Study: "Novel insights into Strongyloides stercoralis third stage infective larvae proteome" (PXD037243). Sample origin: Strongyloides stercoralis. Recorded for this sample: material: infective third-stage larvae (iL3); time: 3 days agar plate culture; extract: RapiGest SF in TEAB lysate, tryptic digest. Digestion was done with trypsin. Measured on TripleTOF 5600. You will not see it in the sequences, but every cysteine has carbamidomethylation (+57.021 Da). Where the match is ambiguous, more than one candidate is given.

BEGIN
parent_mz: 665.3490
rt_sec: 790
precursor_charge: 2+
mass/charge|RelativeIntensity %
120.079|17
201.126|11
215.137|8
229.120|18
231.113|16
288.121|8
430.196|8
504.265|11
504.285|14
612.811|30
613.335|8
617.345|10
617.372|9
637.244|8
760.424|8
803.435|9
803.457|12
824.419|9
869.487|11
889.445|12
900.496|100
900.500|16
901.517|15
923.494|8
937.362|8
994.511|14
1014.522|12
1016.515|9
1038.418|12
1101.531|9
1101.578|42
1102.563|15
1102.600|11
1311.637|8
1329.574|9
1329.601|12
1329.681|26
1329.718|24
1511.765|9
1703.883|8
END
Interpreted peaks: 504.285 y4, 617.372 y5, 803.435 y6, 900.496 y7, 1014.522 y8, 1101.578 y9, 229.120 b2, 430.196 b4, 201.126 a2, 1329.681 parent
Best candidate: VESNPWIESIR (confidence 99%)
PTMs: none; Formula: C59H92N16O19; Calculated mass: 1328.6725 Da; Mass error: +8.3 ppm; Explained intensity: 41%; Bond coverage: 6 of 10; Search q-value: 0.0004; Source protein: Ras suppressor protein 1 (A0A0K0EDP7); Position in protein: 208-218; Protein's organism: Strongyloides stercoralis; Neutral mass: 1328.683 Da; Residues whose order the peaks leave open: V1-E2, E8-R11